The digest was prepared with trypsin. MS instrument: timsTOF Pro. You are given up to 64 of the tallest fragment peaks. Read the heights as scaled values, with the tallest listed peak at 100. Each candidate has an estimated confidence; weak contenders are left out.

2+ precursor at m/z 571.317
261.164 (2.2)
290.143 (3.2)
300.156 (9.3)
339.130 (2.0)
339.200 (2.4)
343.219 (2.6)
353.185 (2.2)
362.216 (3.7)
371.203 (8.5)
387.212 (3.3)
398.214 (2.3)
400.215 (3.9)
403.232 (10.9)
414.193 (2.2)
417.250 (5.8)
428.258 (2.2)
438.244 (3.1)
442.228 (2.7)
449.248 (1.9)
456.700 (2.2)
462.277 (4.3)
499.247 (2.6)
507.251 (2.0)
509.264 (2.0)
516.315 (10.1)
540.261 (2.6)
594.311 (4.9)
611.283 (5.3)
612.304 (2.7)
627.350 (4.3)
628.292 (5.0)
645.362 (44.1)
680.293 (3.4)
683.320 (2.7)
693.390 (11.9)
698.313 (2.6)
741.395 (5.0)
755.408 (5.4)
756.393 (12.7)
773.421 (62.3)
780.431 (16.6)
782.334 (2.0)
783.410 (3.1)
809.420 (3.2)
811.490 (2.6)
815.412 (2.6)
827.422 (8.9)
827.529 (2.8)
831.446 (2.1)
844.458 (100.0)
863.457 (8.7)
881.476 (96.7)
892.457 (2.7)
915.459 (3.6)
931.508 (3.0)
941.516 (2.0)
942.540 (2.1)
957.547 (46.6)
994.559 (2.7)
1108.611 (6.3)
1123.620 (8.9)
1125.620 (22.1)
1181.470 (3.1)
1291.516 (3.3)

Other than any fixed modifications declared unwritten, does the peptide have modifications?
None to report.

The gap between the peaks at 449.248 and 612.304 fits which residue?
That is a gap of 163.056, so it matches tyrosine (Y) (residue mass 163.063).

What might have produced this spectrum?
FITSYIGVNK
Match probability: 0.99
Runners-up: none

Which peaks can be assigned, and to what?
261.164,b2
400.215,y4-NH3
417.250,y4
449.248,b4
612.304,b5
693.390,y6
780.431,y7
863.457,b8-H2O
881.476,b8
994.559,y9
Probable co-eluting peptide: GELAQEILDR/2 at m/z 572.30, with b3 300.156, y3 403.232, y4 516.315, y5 645.362, y6 773.421, y7 844.458, y8 957.547